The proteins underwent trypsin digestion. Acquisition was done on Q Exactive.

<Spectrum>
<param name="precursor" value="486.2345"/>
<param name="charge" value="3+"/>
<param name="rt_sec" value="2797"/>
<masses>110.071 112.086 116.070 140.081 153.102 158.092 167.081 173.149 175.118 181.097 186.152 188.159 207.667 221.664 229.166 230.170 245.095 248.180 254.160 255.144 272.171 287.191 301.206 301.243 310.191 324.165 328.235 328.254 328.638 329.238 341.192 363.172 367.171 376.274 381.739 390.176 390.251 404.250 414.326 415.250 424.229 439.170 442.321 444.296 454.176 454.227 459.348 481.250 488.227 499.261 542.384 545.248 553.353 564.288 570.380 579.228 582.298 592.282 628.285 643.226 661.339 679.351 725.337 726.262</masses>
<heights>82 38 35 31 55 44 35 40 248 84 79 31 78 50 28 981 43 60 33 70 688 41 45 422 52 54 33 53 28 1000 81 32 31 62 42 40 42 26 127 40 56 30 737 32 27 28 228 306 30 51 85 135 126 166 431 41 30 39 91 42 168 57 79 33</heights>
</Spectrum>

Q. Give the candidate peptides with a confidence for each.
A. [TMT6plex]-VIQPM[Oxidation]GM[Oxidation]S[Phospho]PR
Chance of being right: 0.99

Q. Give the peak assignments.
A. 175.118 y1 +R, 272.171 y2 +P, 439.170 y3 +S[Phospho], 643.226 y5 +GM[Oxidation], 329.238 b1 +[TMT6plex]-V, 442.321 b2 +I, 570.380 b3 +Q, 158.092 y1-17, 254.160 y2-18, 255.144 y2-17, 341.192 y3-98, 488.227 y4-98, 545.248 y5-98, 579.228 y5-64, 726.262 y6-64, 553.353 b3-17, 301.243 a1, 414.326 a2, 542.384 a3, 245.095 internal PM[Oxidation], 112.086 Imm-R-17, 230.170 intact tag

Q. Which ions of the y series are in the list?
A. y1, y2, y3 and y5.

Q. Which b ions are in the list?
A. b1, b2 and b3.

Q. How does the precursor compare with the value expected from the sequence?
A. Compared with the calculated m/z (486.2345), the error amounts to -0.1 ppm.